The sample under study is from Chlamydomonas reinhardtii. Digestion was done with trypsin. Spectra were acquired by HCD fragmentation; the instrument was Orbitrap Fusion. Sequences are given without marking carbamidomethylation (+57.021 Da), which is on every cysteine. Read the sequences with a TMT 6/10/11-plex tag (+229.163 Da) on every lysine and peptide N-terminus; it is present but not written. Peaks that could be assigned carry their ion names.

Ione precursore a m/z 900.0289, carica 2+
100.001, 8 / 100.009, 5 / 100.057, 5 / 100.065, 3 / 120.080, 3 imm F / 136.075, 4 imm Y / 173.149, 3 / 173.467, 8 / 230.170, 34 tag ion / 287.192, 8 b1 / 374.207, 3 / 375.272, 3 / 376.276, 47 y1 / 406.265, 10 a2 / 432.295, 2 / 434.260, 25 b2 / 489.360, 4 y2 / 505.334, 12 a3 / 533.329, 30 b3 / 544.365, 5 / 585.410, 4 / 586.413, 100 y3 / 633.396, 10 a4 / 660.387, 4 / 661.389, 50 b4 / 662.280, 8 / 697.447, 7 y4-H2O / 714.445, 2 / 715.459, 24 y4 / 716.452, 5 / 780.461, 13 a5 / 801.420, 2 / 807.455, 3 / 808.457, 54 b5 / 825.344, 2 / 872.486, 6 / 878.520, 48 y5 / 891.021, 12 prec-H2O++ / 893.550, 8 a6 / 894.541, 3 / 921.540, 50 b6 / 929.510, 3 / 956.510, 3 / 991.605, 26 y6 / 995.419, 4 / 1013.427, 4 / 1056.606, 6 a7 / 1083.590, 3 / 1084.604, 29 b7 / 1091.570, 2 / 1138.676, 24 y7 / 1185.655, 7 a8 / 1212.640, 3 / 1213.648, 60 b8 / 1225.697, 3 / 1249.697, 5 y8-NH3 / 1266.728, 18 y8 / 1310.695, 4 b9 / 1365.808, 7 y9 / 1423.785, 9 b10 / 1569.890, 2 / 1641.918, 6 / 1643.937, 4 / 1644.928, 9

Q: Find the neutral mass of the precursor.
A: 1798.043 Da, from (m/z − 1.00728) × 2.

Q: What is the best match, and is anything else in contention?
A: GFVQFIYEPIK [firm, 99%]